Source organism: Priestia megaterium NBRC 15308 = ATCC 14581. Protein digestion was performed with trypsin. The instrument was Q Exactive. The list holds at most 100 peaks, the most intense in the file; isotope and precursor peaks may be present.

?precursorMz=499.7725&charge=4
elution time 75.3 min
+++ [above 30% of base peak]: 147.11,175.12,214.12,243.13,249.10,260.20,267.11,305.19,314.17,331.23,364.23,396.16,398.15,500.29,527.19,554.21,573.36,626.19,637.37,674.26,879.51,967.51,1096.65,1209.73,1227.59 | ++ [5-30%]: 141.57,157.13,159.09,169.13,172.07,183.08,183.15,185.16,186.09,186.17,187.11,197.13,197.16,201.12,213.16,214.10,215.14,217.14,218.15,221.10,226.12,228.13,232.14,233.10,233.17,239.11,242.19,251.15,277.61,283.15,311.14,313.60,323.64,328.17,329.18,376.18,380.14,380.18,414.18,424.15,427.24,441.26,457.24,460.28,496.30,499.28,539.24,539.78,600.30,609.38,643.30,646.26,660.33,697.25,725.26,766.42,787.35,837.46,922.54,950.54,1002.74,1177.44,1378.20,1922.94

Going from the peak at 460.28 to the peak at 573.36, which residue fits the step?
Gap of 113.08 observed, consistent with residue mass 113.08 for leucine or isoleucine (L/I).

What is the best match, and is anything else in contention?
#1 MEHEFIIGRNPVLEALK (prob. 0.99)

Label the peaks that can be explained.
147.11: y1, 233.10: a2, 242.19: y2-H2O, 260.20: y2, 314.17: int LEA, 328.17: int GRN, 331.23: y3, 380.14: b3-H2O, 398.15: b3, 414.18: int HEF, 441.26: int IGRN, 460.28: y4, 527.19: b4, 573.36: y5, 674.26: b5, 787.35: b6, 1096.65: y10, 1209.73: y11, 1227.59: b10

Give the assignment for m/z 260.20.
Peak m/z 260.20 -> y2: the last 2 residues (LK), charge 1+.

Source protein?
RNA 2'-O ribose methyltransferase substrate binding family protein (BG04_2391, A0A0B6AQK6), residues 1 to 17.

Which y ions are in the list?
y1, y2, y3, y4, y5, y10 and y11.

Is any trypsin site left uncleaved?
After R9; 1 in total.